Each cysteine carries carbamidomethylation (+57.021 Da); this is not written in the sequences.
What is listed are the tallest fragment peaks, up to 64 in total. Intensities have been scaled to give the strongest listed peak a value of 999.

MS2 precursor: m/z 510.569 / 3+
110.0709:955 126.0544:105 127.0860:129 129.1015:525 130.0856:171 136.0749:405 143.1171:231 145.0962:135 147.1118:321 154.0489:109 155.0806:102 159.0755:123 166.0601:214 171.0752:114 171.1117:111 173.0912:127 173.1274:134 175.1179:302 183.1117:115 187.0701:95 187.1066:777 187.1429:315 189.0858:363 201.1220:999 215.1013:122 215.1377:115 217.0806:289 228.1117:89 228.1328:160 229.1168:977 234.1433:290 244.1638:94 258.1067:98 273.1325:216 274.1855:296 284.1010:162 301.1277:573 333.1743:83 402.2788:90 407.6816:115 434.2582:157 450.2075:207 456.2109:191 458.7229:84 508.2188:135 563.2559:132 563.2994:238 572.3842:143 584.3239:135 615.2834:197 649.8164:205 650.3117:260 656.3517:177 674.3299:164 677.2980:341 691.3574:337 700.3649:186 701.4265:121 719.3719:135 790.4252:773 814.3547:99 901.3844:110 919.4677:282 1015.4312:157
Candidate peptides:
1. YHTINSHNCEVR - 99%
PTMs: only the fixed ones
Elemental formula: C63H96N22O21S
Cleavages seen: 9 of 11
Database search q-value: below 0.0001
Taxon: Sparus aurata
Neutral mass: 1528.685 Da
Interpreted peaks:
ion	m/z
imm(H)	110.0709
b2	301.1277
imm(Y)	136.0749
y5	677.2980
y1	175.1179
y2	274.1855
a2	273.1325
y10++	615.2834
y11+++	456.2109
y8	1015.4312
y8++	508.2188
y4	563.2559
y6++	407.6816
y7	901.3844
y6	814.3547

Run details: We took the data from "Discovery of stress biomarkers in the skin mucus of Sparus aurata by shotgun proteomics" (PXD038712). Sample from Sparus aurata. Experimental condition: material: skin mucus; treatment: repeated net-handling. Cleavage enzyme: trypsin. The experiment used Q Exactive as its mass spectrometer.